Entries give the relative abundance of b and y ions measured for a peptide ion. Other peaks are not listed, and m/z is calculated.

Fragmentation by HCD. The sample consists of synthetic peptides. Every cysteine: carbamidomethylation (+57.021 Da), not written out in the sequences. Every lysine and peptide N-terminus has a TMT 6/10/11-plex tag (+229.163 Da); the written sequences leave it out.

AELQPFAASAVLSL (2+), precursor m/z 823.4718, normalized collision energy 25
1. 219.1339 ... 0.17 = y2
2. 332.2180 ... 0.17 = y3
3. 431.2864 ... 0.07 = y4
4. 543.3340 ... 0.07 = b3
5. 671.3926 ... 1.00 = b4
6. 915.5137 ... 0.20 = b6
7. 975.5510 ... 0.03 = y10
8. 986.5508 ... 0.27 = b7
9. 1057.5880 ... 0.23 = b8
10. 1144.6200 ... 0.10 = b9
11. 1215.6571 ... 0.23 = b10
12. 1314.7255 ... 0.23 = b11

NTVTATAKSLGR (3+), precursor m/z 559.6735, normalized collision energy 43
1. 175.1190 ... 0.92 = y1
2. 232.1404 ... 0.19 = y2
3. 344.2131 ... 0.63 = b1
4. 345.2245 ... 0.20 = y3
5. 395.2608 ... 0.05 = y5^2
6. 430.7794 ... 0.09 = y6^2
7. 432.2565 ... 0.26 = y4
8. 445.2608 ... 1.00 = b2
9. 481.3032 ... 0.13 = y7^2
10. 516.8218 ... 0.11 = y8^2
11. 544.3292 ... 0.55 = b3
12. 567.3456 ... 0.30 = y9^2
13. 616.8798 ... 0.18 = y10^2
14. 623.3820 ... 0.33 = b8^2
15. 645.3769 ... 0.46 = b4
16. 666.8980 ... 0.32 = b9^2
17. 667.4037 ... 0.41 = y11^2
18. 716.4140 ... 0.32 = b5
19. 723.4401 ... 0.09 = b10^2
20. 751.9507 ... 0.32 = b11^2
21. 817.4617 ... 0.15 = b6
22. 860.5515 ... 0.13 = y6
23. 888.4988 ... 0.11 = b7
24. 961.5992 ... 0.13 = y7
25. 1032.6364 ... 0.17 = y8
26. 1133.6840 ... 0.30 = y9
27. 1232.7524 ... 0.05 = y10
28. 1333.8000 ... 0.06 = y11

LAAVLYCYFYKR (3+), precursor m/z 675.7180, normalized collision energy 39
1. 175.1190 ... 0.55 = y1
2. 343.2543 ... 0.69 = b1
3. 348.2237 ... 0.06 = y3^2
4. 414.2914 ... 0.33 = b2
5. 421.7579 ... 0.07 = y4^2
6. 485.3285 ... 0.58 = b3
7. 503.2896 ... 0.16 = y5^2
8. 583.3049 ... 0.08 = y6^2
9. 584.3969 ... 1.00 = b4
10. 664.8366 ... 0.14 = y7^2
11. 695.4402 ... 0.09 = y3
12. 697.4810 ... 0.81 = b5
13. 721.3786 ... 0.29 = y8^2
14. 770.9128 ... 0.18 = y9^2
15. 806.4314 ... 0.32 = y10^2
16. 841.9500 ... 0.74 = y11^2
17. 860.5443 ... 0.26 = b6
18. 926.0176 ... 0.22 = b11^2
19. 1005.5719 ... 0.15 = y5
20. 1020.5750 ... 0.09 = b7
21. 1165.6025 ... 0.13 = y6
22. 1328.6659 ... 0.17 = y7
23. 1441.7500 ... 0.10 = y8

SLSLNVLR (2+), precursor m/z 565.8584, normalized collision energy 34
1. 175.1190 ... 1.00 = y1
2. 288.2030 ... 0.06 = y2
3. 317.2022 ... 0.18 = b1
4. 387.2714 ... 0.03 = y3
5. 430.2863 ... 0.10 = b2
6. 501.3144 ... 0.03 = y4
7. 517.3184 ... 0.17 = b3
8. 614.3984 ... 0.04 = y5
9. 630.4024 ... 0.16 = b4
10. 701.4304 ... 0.11 = y6
11. 744.4453 ... 0.50 = b5
12. 814.5145 ... 0.09 = y7
13. 843.5137 ... 0.34 = b6
14. 956.5978 ... 0.17 = b7

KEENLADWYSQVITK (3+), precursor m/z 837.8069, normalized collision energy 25
1. 358.7390 ... 0.02 = b2^2
2. 376.2757 ... 0.17 = y1
3. 423.2603 ... 0.04 = b3^2
4. 477.3234 ... 0.46 = y2
5. 480.2817 ... 0.04 = b4^2
6. 536.8238 ... 0.11 = b5^2
7. 572.3423 ... 0.15 = b6^2
8. 590.4075 ... 0.72 = y3
9. 629.8558 ... 1.00 = b7^2
10. 689.4759 ... 0.33 = y4
11. 722.8954 ... 0.46 = b8^2
12. 804.4271 ... 0.61 = b9^2
13. 817.5345 ... 0.15 = y5
14. 847.9431 ... 0.26 = b10^2
15. 898.4750 ... 0.07 = y13^2
16. 904.5665 ... 0.37 = y6
17. 911.9724 ... 0.46 = b11^2
18. 961.5067 ... 0.59 = b12^2
19. 1018.0486 ... 0.20 = b13^2
20. 1067.6299 ... 0.13 = y7
21. 1143.6774 ... 0.02 = b6
22. 1253.7091 ... 0.11 = y8
23. 1258.7043 ... 0.07 = b7
24. 1368.7361 ... 0.02 = y9
25. 1444.7837 ... 0.02 = b8
26. 1607.8469 ... 0.02 = b9

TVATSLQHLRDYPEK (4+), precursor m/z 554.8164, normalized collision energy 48
1. 253.1628 ... 0.08 = y2^2
2. 301.6892 ... 0.06 = y3^2
3. 331.2179 ... 0.75 = b1
4. 376.2757 ... 0.91 = y1
5. 430.2863 ... 1.00 = b2
6. 501.3234 ... 0.72 = b3
7. 505.3183 ... 0.29 = y2
8. 518.7849 ... 0.04 = y6^2
9. 575.3269 ... 0.08 = y7^2
10. 602.3711 ... 0.75 = y3
11. 643.8564 ... 0.12 = y8^2
12. 668.8986 ... 0.02 = b10^2
13. 689.4031 ... 0.30 = b5
14. 707.8857 ... 0.06 = y9^2
15. 726.4120 ... 0.03 = b11^2
16. 764.4277 ... 0.02 = y10^2
17. 765.4344 ... 0.14 = y4
18. 802.4872 ... 0.05 = b6
19. 880.4614 ... 0.04 = y5
20. 930.5458 ... 0.04 = b7

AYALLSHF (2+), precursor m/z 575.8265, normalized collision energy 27
1. 301.2073 ... 0.03 = b1
2. 303.1452 ... 0.62 = y2
3. 390.1772 ... 0.32 = y3
4. 464.2707 ... 0.03 = b2
5. 493.2870 ... 0.73 = b7^2
6. 503.2613 ... 0.05 = y4
7. 535.3077 ... 0.10 = b3
8. 616.3453 ... 0.01 = y5
9. 648.3918 ... 0.34 = b4
10. 761.4759 ... 0.52 = b5
11. 848.5079 ... 1.00 = b6
12. 850.4457 ... 0.03 = y7
13. 985.5668 ... 0.01 = b7

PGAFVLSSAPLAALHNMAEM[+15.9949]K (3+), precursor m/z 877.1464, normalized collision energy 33
1. 376.2757 ... 1.00 = y1
2. 455.2816 ... 0.10 = b3
3. 523.3112 ... 0.14 = y2
4. 553.2702 ... 0.55 = y7^2
5. 602.3500 ... 0.14 = b4
6. 609.8123 ... 0.10 = y8^2
7. 652.3537 ... 0.14 = y3
8. 680.8494 ... 0.14 = y10^2
9. 701.4184 ... 0.39 = b5
10. 723.3909 ... 0.27 = y4
11. 785.9178 ... 0.22 = y12^2
12. 814.5024 ... 0.16 = b6
13. 831.4825 ... 0.25 = b15^2
14. 854.4313 ... 0.24 = y5
15. 888.5039 ... 0.37 = b16^2
16. 901.5345 ... 0.12 = b7
17. 954.0242 ... 0.24 = b17^2
18. 968.4742 ... 0.41 = y6
19. 988.5665 ... 0.12 = b8
20. 989.5427 ... 0.22 = b18^2
21. 1059.6036 ... 0.59 = b9
22. 1105.5332 ... 0.31 = y7
23. 1411.8147 ... 0.12 = b13
24. 1524.8987 ... 0.16 = b14

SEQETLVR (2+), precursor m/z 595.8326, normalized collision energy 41
1. 175.1190 ... 1.00 = y1
2. 274.1874 ... 0.06 = y2
3. 317.2022 ... 0.14 = b1
4. 387.2714 ... 0.07 = y3
5. 446.2448 ... 0.25 = b2
6. 488.3191 ... 0.31 = y4
7. 574.3034 ... 0.42 = b3
8. 617.3617 ... 0.06 = y5
9. 703.3460 ... 0.71 = b4
10. 745.4203 ... 0.18 = y6
11. 804.3937 ... 0.94 = b5
12. 874.4629 ... 0.16 = y7
13. 917.4777 ... 0.35 = b6